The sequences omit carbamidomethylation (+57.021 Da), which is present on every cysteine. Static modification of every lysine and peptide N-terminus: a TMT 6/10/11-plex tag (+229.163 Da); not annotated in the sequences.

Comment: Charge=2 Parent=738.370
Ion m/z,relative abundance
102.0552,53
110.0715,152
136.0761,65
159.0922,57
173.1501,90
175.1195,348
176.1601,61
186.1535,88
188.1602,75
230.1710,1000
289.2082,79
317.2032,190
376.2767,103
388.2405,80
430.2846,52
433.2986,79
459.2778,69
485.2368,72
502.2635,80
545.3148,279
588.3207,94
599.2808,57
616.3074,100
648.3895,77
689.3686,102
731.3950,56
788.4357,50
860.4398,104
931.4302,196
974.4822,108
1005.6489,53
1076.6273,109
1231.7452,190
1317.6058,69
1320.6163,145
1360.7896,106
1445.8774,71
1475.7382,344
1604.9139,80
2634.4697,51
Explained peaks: y1 at 175.1195 | y4 at 502.2635 | y5 at 616.3074 | y7 at 931.4302 | b1 at 317.2032 | b2 at 430.2846 | b3 at 545.3148 | b4 at 731.3950 | b5 at 860.4398 | b6 at 974.4822 | y4-NH3 at 485.2368 | y5-NH3 at 599.2808 | a1 at 289.2082 | precursor at 1475.7382 | imm. E at 102.0552 | imm. W at 159.0922 | intact tag at 230.1710
Best match: SLDWENPTER (0.99)
Elemental formula: C61[13C]4H99N16[15N]O22; Intensity explained: 61%; Source protein: Glycogen debranching enzyme (AGL, P35573); Location: 64-73; Precursor neutral mass: 1474.725 Da; Residues whose order the peaks leave open: P7-E9

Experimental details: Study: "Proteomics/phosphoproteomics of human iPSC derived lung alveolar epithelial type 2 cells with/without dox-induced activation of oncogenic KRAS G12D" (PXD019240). The material is from Homo sapiens. Sample conditions: strain: iPSC line with NKX2-1 GFP and SFTPC tdTomato reporters; material: iPSC-derived alveolar epithelial type 2 cells; genotype: doxycycline-inducible KRAS G12D in AAVS1; extract: whole proteome; tmt mix: doxycycline vs vehicle. Protease used: trypsin. Instrument for these spectra: Q Exactive HF-X. Charge deconvolution was applied to those fragments whose charge was readable.